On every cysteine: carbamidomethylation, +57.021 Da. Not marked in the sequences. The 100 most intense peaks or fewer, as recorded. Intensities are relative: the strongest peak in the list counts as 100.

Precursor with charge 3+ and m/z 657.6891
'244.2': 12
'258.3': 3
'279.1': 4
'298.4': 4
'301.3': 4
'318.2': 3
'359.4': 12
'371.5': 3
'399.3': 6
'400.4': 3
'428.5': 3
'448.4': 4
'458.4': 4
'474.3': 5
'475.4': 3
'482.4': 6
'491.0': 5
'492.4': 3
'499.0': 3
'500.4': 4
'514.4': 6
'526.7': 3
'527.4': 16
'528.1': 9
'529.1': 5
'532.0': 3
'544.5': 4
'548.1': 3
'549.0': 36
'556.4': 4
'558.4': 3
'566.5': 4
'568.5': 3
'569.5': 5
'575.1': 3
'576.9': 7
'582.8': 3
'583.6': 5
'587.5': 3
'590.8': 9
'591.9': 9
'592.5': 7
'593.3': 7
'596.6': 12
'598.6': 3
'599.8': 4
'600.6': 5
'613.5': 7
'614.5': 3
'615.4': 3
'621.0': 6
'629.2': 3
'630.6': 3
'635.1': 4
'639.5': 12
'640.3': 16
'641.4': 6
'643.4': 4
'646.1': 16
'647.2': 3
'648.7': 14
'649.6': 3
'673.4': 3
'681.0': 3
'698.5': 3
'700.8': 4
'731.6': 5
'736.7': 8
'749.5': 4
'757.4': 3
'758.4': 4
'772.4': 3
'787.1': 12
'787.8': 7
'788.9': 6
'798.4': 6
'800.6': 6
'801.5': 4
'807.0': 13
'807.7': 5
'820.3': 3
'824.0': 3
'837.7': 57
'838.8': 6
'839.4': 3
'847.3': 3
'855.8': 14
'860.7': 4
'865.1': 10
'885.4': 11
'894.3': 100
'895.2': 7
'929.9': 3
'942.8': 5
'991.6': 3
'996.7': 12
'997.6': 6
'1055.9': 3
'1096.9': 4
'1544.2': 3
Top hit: ALLTTRPQVMECLVDPK (very high)
Modifications: only the fixed ones | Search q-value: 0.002 | Taxon: Myxococcus xanthus | Termini: one end was not made by the enzyme | Order not shown by the fragments: A1-L2, R6-V9, P16-K17
Fragment matches: 244.2 y2 | 359.4 y3 | 458.4 y4 | 991.6 y8 | 736.7 y12^2+ | 787.1 y13^2+ | 837.7 y14^2+ | 894.3 y15^2+ | 596.6 y15^3+ | 399.3 b4 | 500.4 b5 | 556.4 b10^2+ | 621.0 b11^2+ | 700.8 b12^2+ | 757.4 b13^2+ | 807.0 b14^2+ | 639.5 b6-NH3 | 885.4 y15-NH3^2+ or y15-H2O^2+

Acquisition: The specimen is from Myxococcus xanthus DK 1622. Sample conditions: strain: DK1622; material: colony cells from interaction zone; medium: CTT agar (1.5%); pairing: wild type with wild type (non-boundary); genotype: wild type. Proteins were cut into peptides with trypsin. The instrument was LTQ Orbitrap Velos, and the fragmentation method was CID. Fragments were measured at unit resolution, so match them within 0.5 m/z.